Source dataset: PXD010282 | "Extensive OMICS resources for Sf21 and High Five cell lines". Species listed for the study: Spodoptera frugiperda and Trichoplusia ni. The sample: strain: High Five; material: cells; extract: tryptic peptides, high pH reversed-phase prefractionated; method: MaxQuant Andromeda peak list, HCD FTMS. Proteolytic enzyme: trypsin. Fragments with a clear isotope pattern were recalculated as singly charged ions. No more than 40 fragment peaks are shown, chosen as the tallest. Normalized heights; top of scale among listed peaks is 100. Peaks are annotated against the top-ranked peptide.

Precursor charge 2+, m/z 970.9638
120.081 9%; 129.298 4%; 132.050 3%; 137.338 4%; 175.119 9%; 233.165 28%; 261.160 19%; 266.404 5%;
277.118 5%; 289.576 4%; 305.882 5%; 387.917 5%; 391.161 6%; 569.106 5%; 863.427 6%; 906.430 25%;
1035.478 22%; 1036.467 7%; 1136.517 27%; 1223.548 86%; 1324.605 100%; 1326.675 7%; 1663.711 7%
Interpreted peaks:
175.119,y1+
906.430,y8+
1035.478,y9+
1136.517,y10+
1223.548,y11+
1324.605,y12+
261.160,b2+
233.165,a2+
277.118,internal-FE
391.161,internal-FEN
120.081,imm. F
Assignment: LFENLTSTETQTQSADR
Confidence: very likely
PTMs: none | Formula: C80H129N23O33 | Calculated mass: 1939.9123 Da | Mass error: +0.4 ppm | Cleavages seen: 7 of 16 | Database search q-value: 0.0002 | Protein's organism: Trichoplusia ni | Precursor neutral mass: 1939.913 Da | Residues the ladder does not order: L1-F2, E3-L5, T10-D16